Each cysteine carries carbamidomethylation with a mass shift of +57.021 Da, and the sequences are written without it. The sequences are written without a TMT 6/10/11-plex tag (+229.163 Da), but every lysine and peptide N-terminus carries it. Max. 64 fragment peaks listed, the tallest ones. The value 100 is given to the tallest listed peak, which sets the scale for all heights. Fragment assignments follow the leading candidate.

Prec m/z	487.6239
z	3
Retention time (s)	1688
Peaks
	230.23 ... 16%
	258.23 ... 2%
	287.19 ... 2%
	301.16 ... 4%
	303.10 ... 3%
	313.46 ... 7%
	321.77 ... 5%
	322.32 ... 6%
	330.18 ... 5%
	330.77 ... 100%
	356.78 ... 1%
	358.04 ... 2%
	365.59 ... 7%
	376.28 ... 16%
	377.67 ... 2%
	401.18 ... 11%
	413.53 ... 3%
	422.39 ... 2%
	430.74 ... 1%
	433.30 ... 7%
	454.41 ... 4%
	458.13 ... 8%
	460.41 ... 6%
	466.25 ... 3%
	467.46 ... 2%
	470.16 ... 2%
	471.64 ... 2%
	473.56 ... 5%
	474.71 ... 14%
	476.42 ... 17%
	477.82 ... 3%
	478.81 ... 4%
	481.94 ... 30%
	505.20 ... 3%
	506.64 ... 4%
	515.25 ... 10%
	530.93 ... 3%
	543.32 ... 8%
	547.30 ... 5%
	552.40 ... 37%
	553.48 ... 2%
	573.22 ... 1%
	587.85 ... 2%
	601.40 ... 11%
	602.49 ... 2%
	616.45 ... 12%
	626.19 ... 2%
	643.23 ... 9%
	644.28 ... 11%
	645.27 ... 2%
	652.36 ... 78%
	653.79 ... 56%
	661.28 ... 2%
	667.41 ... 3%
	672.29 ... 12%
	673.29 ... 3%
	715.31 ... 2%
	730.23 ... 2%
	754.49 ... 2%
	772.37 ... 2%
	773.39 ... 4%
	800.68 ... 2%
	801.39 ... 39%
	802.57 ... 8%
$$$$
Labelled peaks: 287.19 (b1); 301.16 (b4++); 330.77 (y3++); 376.28 (y1); 401.18 (b2); 481.94 (precursor-H2O+++); 515.25 (y2-NH3); 530.93 (y7++); 543.32 (b8++); 587.85 (y8++); 601.40 (b4); 602.49 (b4 13C); 672.29 (b5); 673.29 (b5 13C); 801.39 (b6); 802.57 (b6 13C)
Putative peptide: GNSLAEQRK - 0.99
Chemical formula: C56[13C]8H111N17[15N]2O19; Calculated monoisotopic mass: 1459.8513 Da; Explained intensity: 41%; Bond coverage: 6 of 8; Protein match: TOM1-like protein 2 (Tom1l2, Q5SRX1); Protein positions: 392-400; Precursor neutral mass: 1459.850 Da; Order not shown by the fragments: S3-L4, Q7-R8

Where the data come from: Origin (species): Mus musculus. Experimental condition: strain: C57BL/6J background; material: hippocampus; time: postnatal day 20; extract: total proteome (phospho-enrichment flow-through), high-pH reversed-phase fraction; tmt mix: 5 control and 5 Ndr1/2 double knockout hippocampi; fraction: high-pH fraction 4. The digest was prepared with trypsin. Peptides were fragmented with CID and the spectra were recorded on Orbitrap Eclipse. Expect fragment mass errors of up to 0.5 m/z.